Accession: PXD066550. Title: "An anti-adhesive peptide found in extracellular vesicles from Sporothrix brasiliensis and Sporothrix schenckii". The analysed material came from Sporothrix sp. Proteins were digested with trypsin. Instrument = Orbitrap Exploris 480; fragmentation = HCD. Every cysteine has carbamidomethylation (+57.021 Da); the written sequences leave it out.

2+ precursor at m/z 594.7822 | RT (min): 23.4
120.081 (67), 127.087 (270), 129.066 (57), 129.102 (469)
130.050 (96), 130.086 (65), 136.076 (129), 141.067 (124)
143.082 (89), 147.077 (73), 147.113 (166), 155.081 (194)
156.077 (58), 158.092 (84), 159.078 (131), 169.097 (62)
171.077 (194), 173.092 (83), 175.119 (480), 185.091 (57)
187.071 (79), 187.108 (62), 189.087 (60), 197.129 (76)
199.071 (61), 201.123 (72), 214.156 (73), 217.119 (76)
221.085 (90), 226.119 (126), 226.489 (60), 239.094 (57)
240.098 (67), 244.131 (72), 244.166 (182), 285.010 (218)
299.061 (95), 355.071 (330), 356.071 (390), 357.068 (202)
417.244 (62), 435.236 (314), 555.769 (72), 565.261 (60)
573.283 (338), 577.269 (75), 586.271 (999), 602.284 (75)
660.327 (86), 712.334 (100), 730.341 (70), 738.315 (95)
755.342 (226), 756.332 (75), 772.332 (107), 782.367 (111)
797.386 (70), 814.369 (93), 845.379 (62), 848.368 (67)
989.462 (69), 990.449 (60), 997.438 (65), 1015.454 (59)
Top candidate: unknown
Neutral mass: 1187.550 Da